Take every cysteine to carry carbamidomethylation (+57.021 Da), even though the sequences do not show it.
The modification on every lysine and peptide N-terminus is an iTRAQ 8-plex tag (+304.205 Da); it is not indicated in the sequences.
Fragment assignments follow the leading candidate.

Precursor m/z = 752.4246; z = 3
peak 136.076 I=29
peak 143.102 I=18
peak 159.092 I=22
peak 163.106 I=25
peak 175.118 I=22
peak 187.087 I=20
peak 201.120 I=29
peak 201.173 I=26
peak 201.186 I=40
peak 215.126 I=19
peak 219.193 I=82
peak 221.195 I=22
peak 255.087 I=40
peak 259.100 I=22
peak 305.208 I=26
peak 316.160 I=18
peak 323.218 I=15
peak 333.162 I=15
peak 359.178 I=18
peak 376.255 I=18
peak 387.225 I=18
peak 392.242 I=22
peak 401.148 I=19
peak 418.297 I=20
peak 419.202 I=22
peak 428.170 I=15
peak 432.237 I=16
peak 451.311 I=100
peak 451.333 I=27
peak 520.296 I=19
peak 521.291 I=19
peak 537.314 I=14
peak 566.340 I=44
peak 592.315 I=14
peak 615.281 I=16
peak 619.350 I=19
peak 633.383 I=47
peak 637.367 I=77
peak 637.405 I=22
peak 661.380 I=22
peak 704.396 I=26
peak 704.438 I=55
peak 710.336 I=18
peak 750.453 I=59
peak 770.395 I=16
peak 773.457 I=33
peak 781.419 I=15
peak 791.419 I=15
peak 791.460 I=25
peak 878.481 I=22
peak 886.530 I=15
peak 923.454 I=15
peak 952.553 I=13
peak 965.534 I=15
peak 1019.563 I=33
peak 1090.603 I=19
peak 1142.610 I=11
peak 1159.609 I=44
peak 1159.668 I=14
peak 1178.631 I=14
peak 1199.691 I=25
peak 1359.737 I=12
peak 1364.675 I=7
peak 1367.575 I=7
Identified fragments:
mz,ion
451.31,y1 +K
566.34,y2 +D
637.37,y3 +A
750.45,y4 +I
965.53,y6 +SQ
392.24,b1 +S
520.30,b2 +Q
633.38,b3 +L
704.44,b4 +A
791.46,b5 +S
1019.56,b7 +LD
1090.60,b8 +A
773.46,b5-H2O
886.53,b6-H2O
1159.61,b9-H2O
1359.74,b11-H2O
305.21,whole tag
Matches: {"SQLASLDASLSQIADK": "confident"}
Calculated mass: 2254.2630 Da
Explained intensity: 40%
Precursor neutral mass: 2254.252 Da
Order taken from the database: L6-D7, S9-L10, S11-Q12

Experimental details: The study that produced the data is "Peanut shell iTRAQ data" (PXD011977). The sample was prepared from Arachis hypogaea. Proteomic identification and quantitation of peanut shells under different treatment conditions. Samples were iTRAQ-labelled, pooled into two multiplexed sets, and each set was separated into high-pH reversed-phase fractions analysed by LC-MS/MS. Sample conditions: run type: fraction series; material: shell; extract: high-pH reversed-phase peptide fraction; itraq channels: mixed treatment conditions. Digestion protease: trypsin. Note that the instrument was TripleTOF 5600.